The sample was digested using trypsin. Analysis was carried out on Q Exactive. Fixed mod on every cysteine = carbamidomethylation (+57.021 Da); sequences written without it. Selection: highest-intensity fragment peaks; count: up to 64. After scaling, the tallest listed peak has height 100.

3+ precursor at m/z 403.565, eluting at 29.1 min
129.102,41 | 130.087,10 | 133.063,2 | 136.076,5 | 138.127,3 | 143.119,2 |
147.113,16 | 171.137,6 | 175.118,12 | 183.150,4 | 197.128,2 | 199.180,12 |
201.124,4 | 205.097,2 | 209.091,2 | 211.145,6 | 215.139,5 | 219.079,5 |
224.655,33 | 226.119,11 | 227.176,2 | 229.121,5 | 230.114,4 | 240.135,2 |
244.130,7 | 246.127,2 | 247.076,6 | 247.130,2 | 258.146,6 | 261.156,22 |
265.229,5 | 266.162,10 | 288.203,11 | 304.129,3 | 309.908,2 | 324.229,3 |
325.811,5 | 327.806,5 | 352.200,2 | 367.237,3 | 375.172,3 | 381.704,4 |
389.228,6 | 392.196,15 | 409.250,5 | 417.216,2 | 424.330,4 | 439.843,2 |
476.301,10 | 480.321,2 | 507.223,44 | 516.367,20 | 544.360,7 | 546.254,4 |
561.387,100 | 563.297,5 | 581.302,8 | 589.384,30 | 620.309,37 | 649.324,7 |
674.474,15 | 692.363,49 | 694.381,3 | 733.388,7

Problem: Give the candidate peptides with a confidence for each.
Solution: HKPLLIDMNK
Conf.: 0.99

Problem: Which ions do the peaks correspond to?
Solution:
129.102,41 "y1-H2O" | 130.087,10 "y1-NH3" | 133.063,2 "n/a" | 136.076,5 "n/a" | 138.127,3 "n/a" | 143.119,2 "n/a" |
147.113,16 "y1" | 171.137,6 "n/a" | 175.118,12 "n/a" | 183.150,4 "n/a" | 197.128,2 "n/a" | 199.180,12 "n/a" |
201.124,4 "n/a" | 205.097,2 "n/a" | 209.091,2 "n/a" | 211.145,6 "n/a" | 215.139,5 "n/a" | 219.079,5 "n/a" |
224.655,33 "n/a" | 226.119,11 "n/a" | 227.176,2 "n/a" | 229.121,5 "n/a" | 230.114,4 "n/a" | 240.135,2 "n/a" |
244.130,7 "y2-NH3" | 246.127,2 "n/a" | 247.076,6 "n/a" | 247.130,2 "n/a" | 258.146,6 "n/a" | 261.156,22 "y2" |
265.229,5 "n/a" | 266.162,10 "b2" | 288.203,11 "n/a" | 304.129,3 "n/a" | 309.908,2 "n/a" | 324.229,3 "int PLL" |
325.811,5 "n/a" | 327.806,5 "n/a" | 352.200,2 "n/a" | 367.237,3 "n/a" | 375.172,3 "y3-NH3" | 381.704,4 "n/a" |
389.228,6 "n/a" | 392.196,15 "y3" | 409.250,5 "b7++" | 417.216,2 "n/a" | 424.330,4 "n/a" | 439.843,2 "n/a" |
476.301,10 "b4" | 480.321,2 "n/a" | 507.223,44 "y4" | 516.367,20 "n/a" | 544.360,7 "n/a" | 546.254,4 "n/a" |
561.387,100 "a5" | 563.297,5 "n/a" | 581.302,8 "n/a" | 589.384,30 "b5" | 620.309,37 "y5" | 649.324,7 "n/a" |
674.474,15 "n/a" | 692.363,49 "n/a" | 694.381,3 "n/a" | 733.388,7 "y6"

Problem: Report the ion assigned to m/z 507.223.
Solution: The ion y4 accounts for m/z 507.223: the last 4 residues (DMNK), charge 1+.

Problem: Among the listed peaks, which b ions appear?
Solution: b2, b4, b5 and b7.

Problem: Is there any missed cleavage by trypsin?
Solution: None were missed.

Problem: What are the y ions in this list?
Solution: y1, y2, y3, y4, y5 and y6.